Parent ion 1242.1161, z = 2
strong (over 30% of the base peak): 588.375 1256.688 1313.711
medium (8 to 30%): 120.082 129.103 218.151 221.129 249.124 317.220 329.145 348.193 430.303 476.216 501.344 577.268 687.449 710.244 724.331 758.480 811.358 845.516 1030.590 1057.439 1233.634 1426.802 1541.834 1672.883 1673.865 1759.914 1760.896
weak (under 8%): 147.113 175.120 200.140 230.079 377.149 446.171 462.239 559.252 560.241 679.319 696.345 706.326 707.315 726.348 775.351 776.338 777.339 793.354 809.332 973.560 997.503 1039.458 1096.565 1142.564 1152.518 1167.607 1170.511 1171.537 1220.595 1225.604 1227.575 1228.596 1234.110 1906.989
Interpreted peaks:
147.113  y(1)
218.151  y(2)
317.220  y(3)
430.303  y(4)
501.344  y(5)
588.375  y(6)
687.449  y(7)
758.480  y(8)
845.516  y(9)
973.560  y(10)
1030.590  y(11)
1256.688  y(13)
1313.711  y(14)
1426.802  y(15)
1541.834  y(16)
1672.883  y(17)
1759.914  y(18)
1906.989  y(19)
249.124  b(2)
348.193  b(3)
462.239  b(4)
577.268  b(5)
724.331  b(6)
811.358  b(7)
1057.439  b(9)
1170.511  b(10)
129.103  y(1)-H2O
200.140  y(2)-H2O
559.252  b(5)-H2O
560.241  b(5)-NH3
706.326  b(6)-H2O
707.315  b(6)-NH3
793.354  b(7)-H2O
1152.518  b(10)-H2O
221.129  a(2)
230.079  internal-ND
329.145  internal-VND
377.149  internal-NDF
476.216  internal-FVND
120.082  immonium F
Assignment: TFVNDFSMDLGPEGQSAVSALVAK
Posterior probability: 99%
Other possibilities: none in contention
Mass error: +5.1 ppm | Bonds covered: 21 of 23 | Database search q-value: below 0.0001 | Protein: 1,4-dihydroxy-6-naphtoate synthase (mqnD, Q727U9) | Precursor neutral mass: 2482.218 Da

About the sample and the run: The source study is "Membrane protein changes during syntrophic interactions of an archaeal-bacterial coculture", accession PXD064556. The study's record names Nitratidesulfovibrio vulgaris str. Hildenborough and Methanococcus maripaludis S2. Sample details: material: whole cells; medium: CCMA medium, anaerobic, 37 °C; time: stationary phase. Protein digestion was performed with trypsin. Precursors were fragmented using HCD; instrument: Orbitrap Exploris 480.